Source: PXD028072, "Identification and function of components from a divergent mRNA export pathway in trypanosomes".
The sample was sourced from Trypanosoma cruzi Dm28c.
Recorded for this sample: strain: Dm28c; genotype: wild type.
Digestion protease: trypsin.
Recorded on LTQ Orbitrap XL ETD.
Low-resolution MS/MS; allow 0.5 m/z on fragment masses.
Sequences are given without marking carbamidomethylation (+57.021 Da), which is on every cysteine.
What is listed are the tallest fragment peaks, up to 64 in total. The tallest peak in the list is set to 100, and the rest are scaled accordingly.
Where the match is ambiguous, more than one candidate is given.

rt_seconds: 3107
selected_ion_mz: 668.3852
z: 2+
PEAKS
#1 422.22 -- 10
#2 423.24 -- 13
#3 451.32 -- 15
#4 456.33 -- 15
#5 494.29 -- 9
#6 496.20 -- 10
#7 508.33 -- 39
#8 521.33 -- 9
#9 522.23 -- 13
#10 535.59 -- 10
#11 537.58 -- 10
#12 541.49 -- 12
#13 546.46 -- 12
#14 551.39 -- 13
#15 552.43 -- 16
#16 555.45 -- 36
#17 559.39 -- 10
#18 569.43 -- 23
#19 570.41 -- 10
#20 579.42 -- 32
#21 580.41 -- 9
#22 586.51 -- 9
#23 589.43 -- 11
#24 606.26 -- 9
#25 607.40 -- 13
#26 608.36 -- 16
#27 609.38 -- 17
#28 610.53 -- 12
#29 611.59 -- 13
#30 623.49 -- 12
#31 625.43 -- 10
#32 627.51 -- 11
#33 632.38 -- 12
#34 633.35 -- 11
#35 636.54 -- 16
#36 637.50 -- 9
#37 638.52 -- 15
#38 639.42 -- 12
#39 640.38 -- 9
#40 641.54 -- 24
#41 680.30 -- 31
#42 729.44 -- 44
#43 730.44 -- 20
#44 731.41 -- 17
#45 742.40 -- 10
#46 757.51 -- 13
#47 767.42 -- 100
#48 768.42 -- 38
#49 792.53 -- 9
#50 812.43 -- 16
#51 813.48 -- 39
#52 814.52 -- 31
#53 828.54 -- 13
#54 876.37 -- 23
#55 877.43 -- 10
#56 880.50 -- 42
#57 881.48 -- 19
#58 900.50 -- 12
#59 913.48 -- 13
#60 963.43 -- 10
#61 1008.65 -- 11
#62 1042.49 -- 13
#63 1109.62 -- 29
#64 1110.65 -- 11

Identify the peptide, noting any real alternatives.
LITQLSTAGYLR
Confidence: secure, 99%

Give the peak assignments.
{"y3": 451.32, "b4": 456.33, "y4": 508.33, "a5": 541.49, "b5-H2O": 551.39, "b5-NH3": 552.43, "y10 2+": 555.45, "b5": 569.43, "b5 isotope": 570.41, "y5": 579.42, "y5 isotope": 580.41, "y6": 680.30, "b7": 757.51, "y7": 767.42, "y7 isotope": 768.42, "b8": 828.54, "y8": 880.50, "y8 isotope": 881.48, "y9": 1008.65, "y10": 1109.62, "y10 isotope": 1110.65}

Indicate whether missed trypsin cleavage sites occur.
No, none.

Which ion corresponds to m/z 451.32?
m/z 451.32 = y3; the last 3 residues (YLR), charge 1+.